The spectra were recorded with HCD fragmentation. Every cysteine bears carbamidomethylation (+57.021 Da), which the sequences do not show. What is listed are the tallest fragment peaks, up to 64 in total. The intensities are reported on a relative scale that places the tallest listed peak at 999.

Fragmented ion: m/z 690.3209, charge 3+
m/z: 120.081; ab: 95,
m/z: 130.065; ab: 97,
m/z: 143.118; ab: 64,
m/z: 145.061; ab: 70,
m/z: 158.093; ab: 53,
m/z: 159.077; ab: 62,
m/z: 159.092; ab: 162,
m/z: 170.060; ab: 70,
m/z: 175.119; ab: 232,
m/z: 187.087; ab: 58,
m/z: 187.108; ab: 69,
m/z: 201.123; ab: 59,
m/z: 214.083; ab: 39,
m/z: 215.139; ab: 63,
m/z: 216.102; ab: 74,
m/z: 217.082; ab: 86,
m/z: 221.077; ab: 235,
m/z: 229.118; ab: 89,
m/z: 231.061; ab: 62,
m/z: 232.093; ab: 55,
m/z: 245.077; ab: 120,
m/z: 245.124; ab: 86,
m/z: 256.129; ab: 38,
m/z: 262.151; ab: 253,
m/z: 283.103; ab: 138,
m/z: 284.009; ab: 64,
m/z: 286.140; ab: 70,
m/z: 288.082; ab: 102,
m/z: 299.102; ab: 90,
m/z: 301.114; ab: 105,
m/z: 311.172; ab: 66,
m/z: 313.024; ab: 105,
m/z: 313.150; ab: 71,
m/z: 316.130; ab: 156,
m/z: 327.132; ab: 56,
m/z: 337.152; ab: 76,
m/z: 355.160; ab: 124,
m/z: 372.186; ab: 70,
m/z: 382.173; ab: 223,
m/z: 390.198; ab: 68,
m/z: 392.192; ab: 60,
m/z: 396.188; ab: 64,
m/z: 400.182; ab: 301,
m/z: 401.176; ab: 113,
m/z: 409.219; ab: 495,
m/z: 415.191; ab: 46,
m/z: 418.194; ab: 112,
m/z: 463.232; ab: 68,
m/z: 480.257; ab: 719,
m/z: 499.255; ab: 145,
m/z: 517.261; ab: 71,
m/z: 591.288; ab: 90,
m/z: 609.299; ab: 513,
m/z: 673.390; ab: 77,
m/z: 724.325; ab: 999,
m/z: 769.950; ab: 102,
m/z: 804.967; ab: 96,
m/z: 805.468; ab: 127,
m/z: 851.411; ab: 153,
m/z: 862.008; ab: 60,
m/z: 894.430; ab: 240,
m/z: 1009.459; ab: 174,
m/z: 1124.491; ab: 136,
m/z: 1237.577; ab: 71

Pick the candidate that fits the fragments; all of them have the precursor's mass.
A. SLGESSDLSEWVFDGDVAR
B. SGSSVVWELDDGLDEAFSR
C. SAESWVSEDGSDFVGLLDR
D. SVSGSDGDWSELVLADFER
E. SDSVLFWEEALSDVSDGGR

B: SGSSVVWELDDGLDEAFSR.

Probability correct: 99%
Assigned peaks:
120.081 Imm-F
145.061 b2
158.093 y1-17
159.092 Imm-W
175.119 y1
187.108 int SV
201.123 int LD-28
214.083 b3-18
217.082 int DE-28
229.118 int LD
231.061 int DD
232.093 b3
245.077 int DE
245.124 y2-17
262.151 y2
286.140 int DGL
288.082 int DDG
301.114 b4-18
316.130 int WE
390.198 a5
392.192 y3-17
400.182 b5-18
409.219 y3
418.194 b5
463.232 y4-17
480.257 y4
499.255 b6-18
517.261 b6
591.288 y5-18
609.299 y5
724.325 y6
894.430 y8
1009.459 y9
1124.491 y10
1237.577 y11